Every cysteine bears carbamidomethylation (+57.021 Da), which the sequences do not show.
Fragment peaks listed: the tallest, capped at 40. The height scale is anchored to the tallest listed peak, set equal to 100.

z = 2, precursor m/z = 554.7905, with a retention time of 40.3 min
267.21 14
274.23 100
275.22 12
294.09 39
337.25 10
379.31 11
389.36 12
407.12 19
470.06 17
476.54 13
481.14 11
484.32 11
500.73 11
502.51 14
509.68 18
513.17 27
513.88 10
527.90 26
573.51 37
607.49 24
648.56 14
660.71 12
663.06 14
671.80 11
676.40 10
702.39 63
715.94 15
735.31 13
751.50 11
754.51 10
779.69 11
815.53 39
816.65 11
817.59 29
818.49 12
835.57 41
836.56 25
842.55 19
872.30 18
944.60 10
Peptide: [Formyl]-QHIEAIDVR - fairly high
Modifications: formylation on the N-terminus
Mass error: -0.7 ppm
Cleavages seen: 6 of 8
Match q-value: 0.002
From protein: Apolipoprotein B-100 (APOB, P04114)
Location: 2287-2295
Taxon: Homo sapiens
Measured neutral mass: 1107.566 Da
Matched peaks:
267.21 14 ?
274.23 100 y2
275.22 12 ?
294.09 39 b2
337.25 10 ?
379.31 11 a3
389.36 12 y3
407.12 19 b3
470.06 17 ?
476.54 13 ?
481.14 11 ?
484.32 11 ?
500.73 11 ?
502.51 14 y4
509.68 18 ?
513.17 27 ?
513.88 10 ?
527.90 26 ?
573.51 37 y5
607.49 24 b5
648.56 14 ?
660.71 12 ?
663.06 14 ?
671.80 11 ?
676.40 10 ?
702.39 63 y6
715.94 15 ?
735.31 13 ?
751.50 11 ?
754.51 10 ?
779.69 11 ?
815.53 39 y7
816.65 11 y7 iso1
817.59 29 b7-H2O
818.49 12 ?
835.57 41 b7
836.56 25 b7 iso1
842.55 19 ?
872.30 18 ?
944.60 10 ?

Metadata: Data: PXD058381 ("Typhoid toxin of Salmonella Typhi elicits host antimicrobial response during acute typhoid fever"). Species of origin: Homo sapiens. Recorded for this sample: material: blood plasma, immunodepleted of 14 abundant proteins. The peptides come from proteins digested with trypsin. Fragmentation was carried out by CID, with LTQ Orbitrap Elite as the instrument. Fragment tolerance: 0.5 m/z.